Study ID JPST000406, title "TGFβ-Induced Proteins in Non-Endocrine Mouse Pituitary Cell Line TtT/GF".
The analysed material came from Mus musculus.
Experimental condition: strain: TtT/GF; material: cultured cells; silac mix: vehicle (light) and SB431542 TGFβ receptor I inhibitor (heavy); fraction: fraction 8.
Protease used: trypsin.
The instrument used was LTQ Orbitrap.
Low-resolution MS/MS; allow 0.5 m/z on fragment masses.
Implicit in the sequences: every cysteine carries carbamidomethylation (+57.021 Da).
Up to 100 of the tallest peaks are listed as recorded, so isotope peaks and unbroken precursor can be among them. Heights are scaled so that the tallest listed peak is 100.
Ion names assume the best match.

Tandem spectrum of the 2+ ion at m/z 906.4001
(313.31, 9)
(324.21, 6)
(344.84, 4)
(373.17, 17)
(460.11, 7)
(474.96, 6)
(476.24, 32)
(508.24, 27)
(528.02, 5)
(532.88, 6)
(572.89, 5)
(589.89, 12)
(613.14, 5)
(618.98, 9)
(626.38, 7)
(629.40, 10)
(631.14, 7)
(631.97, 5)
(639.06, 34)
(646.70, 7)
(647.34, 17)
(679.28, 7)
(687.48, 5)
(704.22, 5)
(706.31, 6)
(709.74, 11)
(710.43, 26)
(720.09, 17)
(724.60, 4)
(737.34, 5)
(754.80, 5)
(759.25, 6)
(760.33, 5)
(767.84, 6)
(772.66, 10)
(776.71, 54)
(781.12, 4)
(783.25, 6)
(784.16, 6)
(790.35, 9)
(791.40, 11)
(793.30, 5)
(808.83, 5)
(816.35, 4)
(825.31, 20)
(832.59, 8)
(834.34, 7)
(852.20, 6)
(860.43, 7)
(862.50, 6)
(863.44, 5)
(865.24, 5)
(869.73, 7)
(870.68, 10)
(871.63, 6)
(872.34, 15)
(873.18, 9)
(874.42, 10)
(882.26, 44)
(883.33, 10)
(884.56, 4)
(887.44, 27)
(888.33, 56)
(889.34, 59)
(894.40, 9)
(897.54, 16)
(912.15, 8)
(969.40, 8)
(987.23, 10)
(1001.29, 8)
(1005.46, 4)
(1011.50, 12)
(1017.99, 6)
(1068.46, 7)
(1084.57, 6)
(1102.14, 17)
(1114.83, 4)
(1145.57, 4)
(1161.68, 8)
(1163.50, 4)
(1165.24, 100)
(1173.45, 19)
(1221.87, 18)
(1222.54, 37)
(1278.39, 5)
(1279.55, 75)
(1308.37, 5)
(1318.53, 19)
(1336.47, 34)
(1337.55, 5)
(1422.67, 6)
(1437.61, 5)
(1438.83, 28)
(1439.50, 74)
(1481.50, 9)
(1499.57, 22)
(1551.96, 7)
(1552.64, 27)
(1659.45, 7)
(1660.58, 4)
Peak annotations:
- y2, 313.31
- y3, 476.24
- y4, 639.06
- y5, 710.43
- y6, 825.31
- y8, 1011.50
- y9, 1068.46
- y11, 1222.54
- y12, 1279.55
- y13, 1439.50
- y14, 1552.64
- y14++, 776.71
- b3, 373.17
- b6, 647.34
- b12, 1173.45
- b13, 1336.47
- b14, 1499.57
- y7-H2O, 894.40
- b8-H2O, 783.25
- b9-H2O, 882.26
- b10-H2O, 969.40
- b13-H2O, 1318.53
- b14-H2O, 1481.50
- a9, 872.34
- p-H2O++, 897.54
- b9-H2O 13C, 883.33
- b13 13C, 1337.55
Leading candidate: CVICGGPGVSDAYYCK(+6.02), 99%
Formula: C70[13C]6H116N20O25S3; Calculated monoisotopic mass: 1810.7784 Da; Error: +4.0 ppm; Bond coverage: 12 of 15; Protein: PHD finger-like domain-containing protein 5A (Phf5a, P83870); Location: 58-73; Taxon: Mus musculus; Precursor neutral mass: 1810.786 Da